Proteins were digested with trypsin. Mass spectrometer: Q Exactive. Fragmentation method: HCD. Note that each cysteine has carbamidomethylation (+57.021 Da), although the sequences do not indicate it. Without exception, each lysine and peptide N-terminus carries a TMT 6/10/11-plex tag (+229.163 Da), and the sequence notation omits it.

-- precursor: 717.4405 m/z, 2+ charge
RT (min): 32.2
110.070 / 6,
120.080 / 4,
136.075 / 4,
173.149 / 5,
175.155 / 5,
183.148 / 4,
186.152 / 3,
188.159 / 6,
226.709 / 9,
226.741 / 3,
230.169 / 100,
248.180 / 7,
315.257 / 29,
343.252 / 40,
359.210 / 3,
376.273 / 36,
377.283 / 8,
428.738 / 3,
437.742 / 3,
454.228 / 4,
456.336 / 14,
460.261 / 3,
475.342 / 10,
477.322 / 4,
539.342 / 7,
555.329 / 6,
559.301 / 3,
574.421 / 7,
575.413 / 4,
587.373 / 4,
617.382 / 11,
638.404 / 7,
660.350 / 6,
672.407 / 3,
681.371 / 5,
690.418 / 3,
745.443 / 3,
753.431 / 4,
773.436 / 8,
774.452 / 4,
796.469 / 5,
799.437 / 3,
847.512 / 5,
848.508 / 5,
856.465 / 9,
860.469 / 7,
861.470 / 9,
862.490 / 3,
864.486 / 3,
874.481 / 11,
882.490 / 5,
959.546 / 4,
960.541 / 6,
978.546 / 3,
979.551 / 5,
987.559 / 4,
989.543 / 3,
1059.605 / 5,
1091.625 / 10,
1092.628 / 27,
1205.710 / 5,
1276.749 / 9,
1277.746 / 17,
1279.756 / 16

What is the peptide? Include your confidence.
{"ILMGTDVVK": 0.98}

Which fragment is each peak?
230.169 → tag ion
315.257 → a1
343.252 → b1
376.273 → y1
377.283 → y1 isotope
456.336 → b2
475.342 → y2
587.373 → b3
672.407 → y4-NH3
745.443 → b5
847.512 → y6
860.469 → b6
959.546 → b7
960.541 → y7-H2O
978.546 → y7
1091.625 → y8

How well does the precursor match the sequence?
Theory gives m/z 717.4437; the error is then -4.5 ppm.

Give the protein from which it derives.
AP-2 complex subunit alpha-1 (ALPHA-ADR, Q8LPL6), residues 280 to 288; number of other genes with the same peptide: 8.